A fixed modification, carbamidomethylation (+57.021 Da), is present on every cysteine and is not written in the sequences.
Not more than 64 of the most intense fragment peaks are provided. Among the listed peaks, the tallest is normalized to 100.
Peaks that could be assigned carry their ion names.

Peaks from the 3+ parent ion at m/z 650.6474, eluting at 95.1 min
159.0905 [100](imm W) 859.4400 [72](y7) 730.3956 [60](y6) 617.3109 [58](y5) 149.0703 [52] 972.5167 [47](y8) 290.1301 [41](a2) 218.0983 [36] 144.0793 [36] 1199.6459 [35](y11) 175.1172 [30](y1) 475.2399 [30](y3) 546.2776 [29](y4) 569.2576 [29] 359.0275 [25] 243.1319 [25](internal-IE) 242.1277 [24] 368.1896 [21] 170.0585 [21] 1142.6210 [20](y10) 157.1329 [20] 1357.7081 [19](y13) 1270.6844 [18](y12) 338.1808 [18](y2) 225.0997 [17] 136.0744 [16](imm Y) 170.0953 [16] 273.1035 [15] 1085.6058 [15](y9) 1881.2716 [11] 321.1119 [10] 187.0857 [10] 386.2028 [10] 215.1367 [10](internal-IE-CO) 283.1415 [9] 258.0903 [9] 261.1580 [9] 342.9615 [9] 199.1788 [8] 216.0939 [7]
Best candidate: WMGSMSAGGLIELAAHYR
Assignment confidence: very strong, 99%
Alternative assignments: none close
Monoisotopic mass: 1948.9288 Da | Bond coverage: 13 of 17 | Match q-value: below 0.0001 | Protein: Tyrosine--tRNA ligase (tyrS, A0A0K2GCB0) | Taxon: Nitrospira moscoviensis | Measured neutral mass: 1948.920 Da | Residues the ladder does not order: W1-M5

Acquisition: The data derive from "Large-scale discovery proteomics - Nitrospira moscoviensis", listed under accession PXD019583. Sample organism: Nitrospira moscoviensis. Sample conditions: run type: fraction series; strain: M-1; genome: NZ_CP011801.1; material: cells; medium: NOB mineral salts medium with nitrite; setting: membrane bioreactor, steady state; extract: soluble protein fraction, high pH reversed-phase fractionated; fraction: high pH fraction 8. The digesting enzyme was trypsin. MS used: Q Exactive.